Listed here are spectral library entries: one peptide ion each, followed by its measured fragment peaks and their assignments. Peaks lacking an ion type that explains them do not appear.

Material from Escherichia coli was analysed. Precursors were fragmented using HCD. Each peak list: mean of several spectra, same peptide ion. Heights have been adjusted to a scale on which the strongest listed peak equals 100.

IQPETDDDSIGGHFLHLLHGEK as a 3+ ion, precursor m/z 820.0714
101.0709 27 Q immonium
102.0550 24 E immonium
110.0713 100 H immonium
120.0808 64 F immonium
129.1025 50 y1-H2O
130.0865 34 y1-NH3
143.1180 13 int(IG-CO)
147.1130 62 y1
171.1130 14 int(IG)
173.1287 16 int(SI-CO)
187.0716 14 int(GE)
199.1080 76 int(PE-CO)
201.1236 17 int(SI)
209.0925 13 int(PE-H2O)
214.1556 17 a2
225.1237 48 b2-NH3
226.1189 20 int(QP)
227.1028 75 int(PE)
242.1502 83 b2
258.1452 21 y2-H2O
324.1302 14 int(HGE)
328.1503 19 int(PET)
333.1777 78 y3
443.1793 18 int(PETD)
452.2259 16 y4-H2O
470.2364 75 y4
558.2052 18 int(PETDD)
583.3214 32 y5
673.2341 16 int(PETDDD)
696.4055 24 y6
833.4658 34 y7
946.5511 21 y8
995.9887 17 y18^2
1093.6213 20 y9
1109.0354 19 y20^2
1344.7212 34 y12
Assignment confidence: confident, 99%

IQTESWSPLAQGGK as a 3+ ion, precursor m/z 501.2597
129.1024 25 y1-H2O
130.0862 12 y1-NH3
147.1127 19 y1
159.0917 51 W immonium
186.1240 7 y2-H2O
187.1076 15 y2-NH3
204.1343 9 y2
225.1232 11 b2-NH3
242.1497 34 b2
261.1557 29 y3
282.1810 10 int(PLA)
300.1191 5 int(TES-H2O)
318.1294 11 int(TES)
325.1867 5 b3-H2O
335.6976 42 y7^2
343.1969 7 b3
371.2049 9 y4-H2O
372.1875 16 y4-NH3
389.2145 18 y4
410.2407 7 int(PLAQ)
460.2513 69 y5
472.2405 5 b4
541.2616 9 b5-H2O
559.2762 7 b5
573.3352 41 y6
670.3884 100 y7
757.4230 16 y8
Assignment confidence: confident, 99%